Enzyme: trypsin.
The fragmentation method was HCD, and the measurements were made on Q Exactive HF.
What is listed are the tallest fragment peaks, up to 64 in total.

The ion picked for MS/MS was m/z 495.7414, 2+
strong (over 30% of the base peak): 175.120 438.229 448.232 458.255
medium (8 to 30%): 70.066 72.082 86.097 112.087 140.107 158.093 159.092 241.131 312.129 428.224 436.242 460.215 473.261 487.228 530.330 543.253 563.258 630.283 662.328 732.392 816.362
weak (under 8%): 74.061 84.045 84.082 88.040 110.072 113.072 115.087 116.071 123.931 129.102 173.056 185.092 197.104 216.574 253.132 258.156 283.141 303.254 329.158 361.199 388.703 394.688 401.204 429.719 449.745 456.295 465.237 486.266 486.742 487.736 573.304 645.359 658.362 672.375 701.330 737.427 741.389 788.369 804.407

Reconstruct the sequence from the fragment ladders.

Precursor (2+) at m/z 495.7414: neutral mass 989.468 Da.

y ions, from the C-terminus, starting at water plus a proton (19.018):
y1 175.120: +156.102 = R
y2 361.199: +186.079 = W
y3 448.232: +87.033 = S
y4 563.258: +115.026 = D
y5 662.328: +99.070 = V
From the end of the y ladder to the whole peptide (MH+): 328.15 = a gap, left open

Start at 1.007 (a proton) and follow the b series from the N-terminus:
b2 173.056: +172.049 = possibly D + G
b3 329.158: +156.102 = R
b4 428.224: +99.066 = V
b5 543.253: +115.029 = D
b6 630.283: +87.030 = S
b7 816.362: +186.079 = W
Step from the final b ion to the whole peptide (MH+ - H2O): 156.10 = R

These singly charged ions give only part of the sequence: [172.049]RVDSWR.

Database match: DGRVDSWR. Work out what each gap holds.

The gap of 172.049 is DG, calculated 172.048.
Calculated mass 989.468 Da; observed 989.468 Da.

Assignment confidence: 0.99
Annotated peaks:
72.082	V immonium
88.040	a1
112.087	R-NH3 immonium
158.093	y1-NH3
159.092	W immonium
173.056	b2
175.120	y1
312.129	b3-NH3
329.158	b3
361.199	y2
401.204	y6-NH3++
428.224	b4
429.719	y7-NH3++
438.229	y7++
448.232	y3
486.742	prec-H2O++
487.228	prec-NH3++
543.253	b5
563.258	y4
630.283	b6
662.328	y5
788.369	a7
816.362	b7